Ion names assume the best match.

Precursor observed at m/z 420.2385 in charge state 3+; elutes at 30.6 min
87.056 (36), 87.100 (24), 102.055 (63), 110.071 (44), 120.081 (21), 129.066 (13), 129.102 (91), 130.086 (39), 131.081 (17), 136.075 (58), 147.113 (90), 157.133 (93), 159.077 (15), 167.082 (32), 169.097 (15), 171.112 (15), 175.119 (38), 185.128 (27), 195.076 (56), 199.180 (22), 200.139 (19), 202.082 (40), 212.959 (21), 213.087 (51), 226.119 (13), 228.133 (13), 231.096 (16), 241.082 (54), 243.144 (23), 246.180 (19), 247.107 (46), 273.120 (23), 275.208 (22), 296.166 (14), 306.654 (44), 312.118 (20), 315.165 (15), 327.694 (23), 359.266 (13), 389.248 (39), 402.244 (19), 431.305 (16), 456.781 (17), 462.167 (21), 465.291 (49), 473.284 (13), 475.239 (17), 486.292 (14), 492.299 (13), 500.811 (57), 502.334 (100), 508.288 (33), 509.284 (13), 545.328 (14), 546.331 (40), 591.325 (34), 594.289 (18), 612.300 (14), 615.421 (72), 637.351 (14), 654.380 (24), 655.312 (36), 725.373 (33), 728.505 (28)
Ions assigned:
  87.06 Imm-N
  102.06 a1
  129.10 y1-H2O
  130.09 y1-NH3
  147.11 y1
  231.10 a2
  241.08 b2-H2O
  273.12 int(ASN)
  275.21 y2
  312.12 b3-H2O
  315.17 int(SNL)
  389.25 y3
  456.78 y8-NH3++
  465.29 y8++
  492.30 y9-NH3++
  500.81 y9++
  502.33 y4
  615.42 y5
  728.51 y6
Top candidate: EEASNLLLNKK (75%) or EEASNILLNKK (25%)
Mass alone cannot separate the I and L versions.
Neutral mass: 1257.694 Da

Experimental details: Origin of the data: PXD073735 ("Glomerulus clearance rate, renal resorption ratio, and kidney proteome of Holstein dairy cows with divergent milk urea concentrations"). Organism(s): Bos taurus. Conditions of this sample: strain: German Holstein; material: kidney cortex and medulla; medium: total mixed ration, 15% crude protein. Digested with trypsin. MS used: Q Exactive HF.